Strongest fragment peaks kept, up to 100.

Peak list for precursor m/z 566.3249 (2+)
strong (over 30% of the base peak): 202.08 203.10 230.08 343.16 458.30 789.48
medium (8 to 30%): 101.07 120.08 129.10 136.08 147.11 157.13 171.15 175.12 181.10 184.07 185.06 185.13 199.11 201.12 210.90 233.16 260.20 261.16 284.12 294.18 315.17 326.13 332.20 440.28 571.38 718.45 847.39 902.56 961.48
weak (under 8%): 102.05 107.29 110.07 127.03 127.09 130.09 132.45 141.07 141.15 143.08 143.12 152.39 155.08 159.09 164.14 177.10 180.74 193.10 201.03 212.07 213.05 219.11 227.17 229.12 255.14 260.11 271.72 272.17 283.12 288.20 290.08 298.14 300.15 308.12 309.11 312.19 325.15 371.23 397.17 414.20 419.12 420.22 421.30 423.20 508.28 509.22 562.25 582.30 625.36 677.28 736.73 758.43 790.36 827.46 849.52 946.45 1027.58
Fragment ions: 120.08 Imm-F, 129.10 y1-H2O+, 130.09 y1-NH3+, 147.11 y1+, 157.13 int IA-CO, 181.10 int PT-H2O, 185.13 int IA, 199.11 int PT, 201.12 int DI-CO, 202.08 a2+, 212.07 b2-H2O+, 213.05 b2-NH3+, 219.11 int AF, 229.12 int DI, 230.08 b2+, 233.16 int FL-CO, 260.20 y2+, 261.16 int FL, 294.18 int LPT-H2O, 300.15 int DIA, 312.19 int LPT, 315.17 a3+, 325.15 b3-H2O+, 326.13 b3-NH3+, 332.20 int IAF, 343.16 b3+, 397.17 b4-NH3+, 414.20 b4+, 440.28 y4-H2O+, 458.30 y4+, 571.38 y5+, 718.45 y6+, 789.48 y7+, 902.56 y8+
Plausible peptides:
1. NDIAFLPTLK (99%)
Elemental formula: C53H86N12O15
Theoretical neutral mass: 1130.6336 Da
Mass error: +1.5 ppm
Explained intensity: 63%
Backbone bonds with an ion: 7 of 9
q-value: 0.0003
Measured neutral mass: 1130.635 Da
Residues whose order the peaks leave open: N1-D2, P7-T8

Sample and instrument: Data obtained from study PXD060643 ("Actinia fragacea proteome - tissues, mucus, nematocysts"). Sample: Actinia fragacea. Recorded for this sample: material: nematocysts; extract: SDT buffer protein extract, trypsin digest. Protein digestion was performed with trypsin. The mass spectrometer was Q Exactive HF.